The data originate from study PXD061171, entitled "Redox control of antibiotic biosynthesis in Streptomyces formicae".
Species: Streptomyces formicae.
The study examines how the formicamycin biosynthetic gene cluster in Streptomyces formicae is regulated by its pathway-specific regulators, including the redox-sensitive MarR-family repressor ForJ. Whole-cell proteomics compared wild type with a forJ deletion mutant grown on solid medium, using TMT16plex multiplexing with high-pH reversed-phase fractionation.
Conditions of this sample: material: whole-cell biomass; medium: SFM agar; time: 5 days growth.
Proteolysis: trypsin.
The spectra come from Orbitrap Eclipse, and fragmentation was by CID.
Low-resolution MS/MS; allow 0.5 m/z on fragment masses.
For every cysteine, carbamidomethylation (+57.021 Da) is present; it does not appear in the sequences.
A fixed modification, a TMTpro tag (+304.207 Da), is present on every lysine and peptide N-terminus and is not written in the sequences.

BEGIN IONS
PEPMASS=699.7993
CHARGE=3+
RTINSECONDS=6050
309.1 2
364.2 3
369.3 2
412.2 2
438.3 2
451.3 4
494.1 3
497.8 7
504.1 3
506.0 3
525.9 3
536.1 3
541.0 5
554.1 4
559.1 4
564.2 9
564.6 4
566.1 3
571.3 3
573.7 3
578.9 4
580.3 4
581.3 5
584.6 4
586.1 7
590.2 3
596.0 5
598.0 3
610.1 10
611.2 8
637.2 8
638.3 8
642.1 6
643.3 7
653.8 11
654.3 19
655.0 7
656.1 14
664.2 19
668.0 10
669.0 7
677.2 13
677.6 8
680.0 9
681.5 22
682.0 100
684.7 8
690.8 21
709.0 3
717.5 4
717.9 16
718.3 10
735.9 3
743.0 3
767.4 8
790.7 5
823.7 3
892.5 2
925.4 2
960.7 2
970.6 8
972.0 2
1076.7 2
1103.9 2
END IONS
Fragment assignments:
451.3 → y1
564.2 → y2
677.2 → y3
610.1 → y8++
654.3 → b7++
767.4 → b9++
Suggested sequence: KAADLVTLLLK [90%]
PTMs: only the fixed ones
Monoisotopic mass: 2096.3754 Da
Bond coverage: 5 of 10
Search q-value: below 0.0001
Protein: Helicase-like (KY5_6034, A0A291QHH6)
Species: Streptomyces formicae
Precursor neutral mass: 2096.376 Da
Residues whose order the peaks leave open: K1-A3, D4-T7